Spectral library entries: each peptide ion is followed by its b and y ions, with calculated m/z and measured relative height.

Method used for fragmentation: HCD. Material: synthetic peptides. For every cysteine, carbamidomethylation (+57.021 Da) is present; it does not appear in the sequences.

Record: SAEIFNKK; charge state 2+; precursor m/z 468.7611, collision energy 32
159.076; I=100 [b2]
778.446; I=81 [y6]
536.319; I=77 [y4]
649.403; I=65 [y5]
288.119; I=49 [b3]
425.245; I=26 [y7^2]
389.251; I=23 [y3]
147.113; I=21 [y1]
275.208; I=19 [y2]
389.727; I=15 [y6^2]
849.483; I=6 [y7]
325.205; I=5 [y5^2]
401.203; I=5 [b4]
268.663; I=2 [y4^2]

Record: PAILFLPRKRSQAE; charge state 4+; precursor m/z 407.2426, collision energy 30
486.273; I=100 [y8^2]
672.891; I=68 [y11^2]
169.097; I=62 [b2]
616.349; I=57 [y10^2]
282.181; I=52 [b3]
148.060; I=36 [y1]
395.265; I=35 [b4]
542.815; I=31 [y9^2]
542.334; I=16 [b5]
469.958; I=11 [b12^3]
493.637; I=9 [b13^3]
219.098; I=3 [y2]
729.433; I=3 [y12^2]
448.930; I=2 [y11^3]
704.433; I=2 [b12^2]
718.384; I=2 [y6]
437.746; I=1 [y7^2]

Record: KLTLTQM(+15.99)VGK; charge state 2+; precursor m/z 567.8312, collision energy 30
893.476; I=100 [y8]
1006.560; I=45 [y9]
679.344; I=30 [y6]
450.238; I=29 [y4]
204.134; I=24 [y2]
792.428; I=24 [y7]
242.186; I=21 [b2]
147.113; I=17 [y1]
578.297; I=12 [y5]
303.203; I=9 [y3]
416.733; I=9 [b7^2]
456.318; I=8 [b4]
931.528; I=8 [b8]
343.234; I=7 [b3]
832.460; I=7 [b7]
988.550; I=5 [b9]
685.424; I=4 [b6]
494.778; I=3 [b9^2]
557.366; I=3 [b5]

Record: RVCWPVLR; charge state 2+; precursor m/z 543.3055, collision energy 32
175.119; I=100 [y1]
798.408; I=57 [b6]
911.492; I=53 [b7]
929.503; I=32 [y7]
602.287; I=31 [b4]
830.434; I=24 [y6]
350.173; I=20 [b5^2]
484.324; I=19 [y4]
670.404; I=12 [y5]
416.207; I=9 [b3]
301.647; I=7 [b4^2]
288.203; I=5 [y2]
399.708; I=3 [b6^2]
256.177; I=2 [b2]
456.250; I=2 [b7^2]
465.255; I=1 [y7^2]
699.340; I=1 [b5]

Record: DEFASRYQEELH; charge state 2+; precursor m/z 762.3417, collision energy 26
156.077; I=100 [y1]
1368.607; I=55 [b11]
1255.523; I=38 [b10]
269.161; I=28 [y2]
704.828; I=25 [y11^2]
640.307; I=19 [y10^2]
245.077; I=9 [b2]
1126.480; I=9 [b9]
398.203; I=8 [y3]
997.437; I=7 [b8]
628.265; I=6 [b10^2]
392.145; I=5 [b3]
527.246; I=5 [y4]
563.744; I=5 [b9^2]
1061.501; I=4 [y8]
566.773; I=3 [y9^2]
655.305; I=3 [y5]
818.368; I=3 [y6]
1132.538; I=3 [y9]
684.807; I=2 [b11^2]
869.379; I=2 [b7]

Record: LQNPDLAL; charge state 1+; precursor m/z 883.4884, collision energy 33
528.303; I=100 [y5]
242.150; I=73 [b2]
356.193; I=51 [b3]
681.357; I=21 [b6]
568.273; I=17 [b5]
752.394; I=16 [b7]
642.346; I=15 [y6]
203.139; I=8 [y2]
316.223; I=8 [y3]

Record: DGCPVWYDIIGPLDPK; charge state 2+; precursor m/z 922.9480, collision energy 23
756.909; I=100 [y13^2]
1130.609; I=61 [y10]
1316.688; I=59 [y11]
626.351; I=54 [y6]
1512.810; I=52 [y13]
244.166; I=44 [y2]
333.086; I=39 [b3]
529.208; I=31 [b5]
715.287; I=29 [b6]
967.546; I=29 [y9]
1219.545; I=24 [b10]
569.329; I=19 [y5]
739.435; I=19 [y7]
836.924; I=18 [y14^2]
878.350; I=15 [b7]
1106.461; I=15 [b9]
1276.567; I=10 [b11]
1601.730; I=9 [b14]
359.193; I=8 [y3]
852.519; I=8 [y8]
430.139; I=6 [b4]
1415.757; I=6 [y12]
993.377; I=4 [b8]
1486.703; I=3 [b13]
658.848; I=2 [y11^2]
173.056; I=1 [b2]

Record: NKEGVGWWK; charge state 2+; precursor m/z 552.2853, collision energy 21
861.425; I=100 [y7]
243.145; I=39 [b2]
732.383; I=39 [y6]
372.188; I=26 [b3]
495.264; I=21 [y8^2]
576.293; I=18 [y4]
528.278; I=15 [b5]
957.458; I=15 [b8]
147.113; I=14 [y1]
333.192; I=13 [y2]
771.378; I=11 [b7]
675.361; I=5 [y5]
429.209; I=2 [b4]
519.271; I=2 [y3]

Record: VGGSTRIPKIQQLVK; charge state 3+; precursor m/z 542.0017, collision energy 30
762.965; I=100 [y14^2]
734.454; I=27 [y13^2]
147.113; I=12 [y1]
157.097; I=8 [b2]
689.912; I=7 [b13^2]
671.383; I=6 [b7]
615.382; I=5 [y5]
739.446; I=5 [b14^2]
633.370; I=4 [b12^2]
728.466; I=4 [y6]
246.181; I=3 [y2]
477.311; I=3 [y8^2]
505.311; I=3 [b10^2]
705.943; I=3 [y12^2]
896.531; I=3 [b9]
558.299; I=2 [b6]
953.614; I=2 [y8]
214.119; I=1 [b3]
244.166; I=1 [y4^2]
359.265; I=1 [y3]
364.737; I=1 [y6^2]
611.903; I=1 [y10^2]
856.561; I=1 [y7]

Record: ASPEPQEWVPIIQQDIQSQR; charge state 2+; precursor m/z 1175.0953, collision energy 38
1325.717; I=100 [y11]
631.352; I=34 [y5]
1002.496; I=14 [y8]
1424.786; I=13 [y12]
1115.580; I=10 [y9]
518.268; I=8 [y4]
175.119; I=7 [y1]
390.210; I=7 [y3]
746.379; I=6 [y6]
874.438; I=6 [y7]
739.326; I=5 [b7]
1610.865; I=5 [y13]
1228.664; I=4 [y10]
303.178; I=3 [y2]
925.405; I=3 [b8]
385.172; I=2 [b4]
663.362; I=2 [y11^2]
1024.473; I=2 [b9]

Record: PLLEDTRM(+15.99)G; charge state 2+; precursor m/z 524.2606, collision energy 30
837.377; I=100 [y7]
211.144; I=78 [b2]
724.293; I=48 [y6]
950.461; I=27 [y8]
480.223; I=24 [y4]
324.228; I=15 [b3]
595.250; I=15 [y5]
568.298; I=7 [b5]
453.271; I=5 [b4]
419.192; I=4 [y7^2]
825.446; I=3 [b7]

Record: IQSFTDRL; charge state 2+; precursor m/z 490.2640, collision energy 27
738.378; I=100 [y6]
242.150; I=30 [b2]
651.346; I=13 [y5]
424.717; I=10 [b7^2]
504.278; I=8 [y4]
866.437; I=7 [y7]
433.722; I=5 [y7^2]
132.102; I=4 [y1]
329.182; I=4 [b3]
848.426; I=4 [b7]
288.203; I=3 [y2]
403.230; I=2 [y3]

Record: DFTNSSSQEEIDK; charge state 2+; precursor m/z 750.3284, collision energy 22
619.281; I=100 [y11^2]
1022.464; I=80 [y9]
935.432; I=78 [y8]
1136.507; I=70 [y10]
263.103; I=50 [b2]
1237.554; I=50 [y11]
848.400; I=40 [y7]
364.150; I=37 [b3]
565.225; I=35 [b5]
262.140; I=33 [y2]
1238.517; I=23 [b11]
504.266; I=16 [y4]
147.113; I=15 [y1]
633.309; I=14 [y5]
478.193; I=13 [b4]
568.757; I=13 [y10^2]
375.224; I=12 [y3]
761.368; I=12 [y6]
692.815; I=11 [y12^2]
1125.433; I=10 [b10]

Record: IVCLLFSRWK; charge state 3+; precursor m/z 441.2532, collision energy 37
836.478; I=100 [y6]
723.394; I=98 [y5]
576.325; I=43 [y4]
949.562; I=40 [y7]
373.190; I=16 [b3]
333.192; I=10 [y2]
213.160; I=9 [b2]
147.113; I=7 [y1]
489.293; I=6 [y3]
1109.592; I=6 [y8]
362.200; I=4 [y5^2]
418.742; I=4 [y6^2]
555.300; I=4 [y8^2]
475.285; I=1 [y7^2]